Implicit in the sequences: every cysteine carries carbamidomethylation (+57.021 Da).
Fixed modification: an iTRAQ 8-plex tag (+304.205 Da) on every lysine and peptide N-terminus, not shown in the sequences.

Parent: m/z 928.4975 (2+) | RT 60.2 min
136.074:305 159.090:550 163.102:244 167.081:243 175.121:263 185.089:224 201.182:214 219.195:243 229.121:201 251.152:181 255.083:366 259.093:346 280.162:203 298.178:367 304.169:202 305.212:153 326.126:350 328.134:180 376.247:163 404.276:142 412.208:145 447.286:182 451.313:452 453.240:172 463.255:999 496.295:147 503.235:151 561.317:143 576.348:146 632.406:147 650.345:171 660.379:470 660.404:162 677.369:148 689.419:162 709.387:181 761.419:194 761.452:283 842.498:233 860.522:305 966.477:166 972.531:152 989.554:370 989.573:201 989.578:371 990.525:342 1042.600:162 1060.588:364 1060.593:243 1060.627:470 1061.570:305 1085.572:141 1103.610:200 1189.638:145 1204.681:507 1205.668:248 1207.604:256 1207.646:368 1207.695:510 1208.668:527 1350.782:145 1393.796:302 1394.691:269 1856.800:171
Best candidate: AANVTVEAFWPSLF (99%)
Formula: C82[13C]7H130N19[15N]O23 | Monoisotopic mass: 1854.9823 Da | Matched intensity: 29% | From protein: 60S acidic ribosomal protein (Ahy_A10g048965, A0A445B6A4) | Species: Arachis hypogaea | Precursor neutral mass: 1854.980 Da | Order taken from the database: N3-V4, P11-F14
Explained peaks:
136.074 305 n/a
159.090 550 immonium W
163.102 244 n/a
167.081 243 n/a
175.121 263 n/a
185.089 224 n/a
201.182 214 n/a
219.195 243 n/a
229.121 201 n/a
251.152 181 n/a
255.083 366 n/a
259.093 346 n/a
280.162 203 n/a
298.178 367 int(PSL)
304.169 202 n/a
305.212 153 intact tag
326.126 350 n/a
328.134 180 n/a
376.247 163 b_1
404.276 142 n/a
412.208 145 n/a
447.286 182 b_2
451.313 452 n/a
453.240 172 n/a
463.255 999 y_4
496.295 147 n/a
503.235 151 n/a
561.317 143 n/a
576.348 146 n/a
632.406 147 a_4
650.345 171 n/a
660.379 470 n/a
660.404 162 b_4
677.369 148 n/a
689.419 162 n/a
709.387 181 n/a
761.419 194 n/a
761.452 283 b_5
842.498 233 b_6-H2O
860.522 305 b_6
966.477 166 n/a
972.531 152 b_7-NH3
989.554 370 b_7
989.573 201 n/a
989.578 371 n/a
990.525 342 n/a
1042.600 162 b_8-H2O
1060.588 364 n/a
1060.593 243 b_8
1060.627 470 n/a
1061.570 305 n/a
1085.572 141 n/a
1103.610 200 n/a
1189.638 145 b_9-H2O
1204.681 507 n/a
1205.668 248 n/a
1207.604 256 n/a
1207.646 368 b_9
1207.695 510 n/a
1208.668 527 n/a
1350.782 145 n/a
1393.796 302 n/a
1394.691 269 n/a
1856.800 171 n/a

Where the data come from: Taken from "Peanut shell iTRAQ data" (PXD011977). The analysed material came from Arachis hypogaea. Sample conditions: run type: fraction series; material: shell; extract: high-pH reversed-phase peptide fraction; itraq channels: mixed treatment conditions. The peptides result from digestion with trypsin. The measurements were made on TripleTOF 5600.